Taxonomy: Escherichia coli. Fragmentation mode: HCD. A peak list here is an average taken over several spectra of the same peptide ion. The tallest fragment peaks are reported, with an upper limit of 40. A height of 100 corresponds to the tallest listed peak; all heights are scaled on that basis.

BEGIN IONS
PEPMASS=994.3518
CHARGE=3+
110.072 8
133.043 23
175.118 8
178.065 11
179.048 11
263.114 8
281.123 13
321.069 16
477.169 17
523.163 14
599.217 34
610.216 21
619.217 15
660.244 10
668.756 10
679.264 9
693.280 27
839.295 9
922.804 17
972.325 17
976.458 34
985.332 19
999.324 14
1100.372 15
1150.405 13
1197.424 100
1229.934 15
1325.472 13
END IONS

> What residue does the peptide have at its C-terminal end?
C, that is, cysteine.

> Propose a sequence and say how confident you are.
C[Carbamidomethyl]C[Carbamidomethyl]RPQC[Carbamidomethyl]C[Carbamidomethyl]QSVC[Carbamidomethyl]C[Carbamidomethyl]QPTC[Carbamidomethyl]C[Carbamidomethyl]RPSC[Carbamidomethyl]C[Carbamidomethyl] (very high, 99%)

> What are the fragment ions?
{"a1": 133.043, "y1": 179.048, "b2": 321.069, "b3": 477.169, "y4": 523.163, "y9^2": 599.217, "b9-H2O^2": 610.216, "b9^2": 619.217, "b10-NH3^2": 660.244, "b10^2": 668.756, "y5": 679.264, "y6": 839.295, "y7": 999.324, "y8": 1100.372, "b8": 1150.405, "y9": 1197.424, "b18^2": 1229.934, "y10": 1325.472}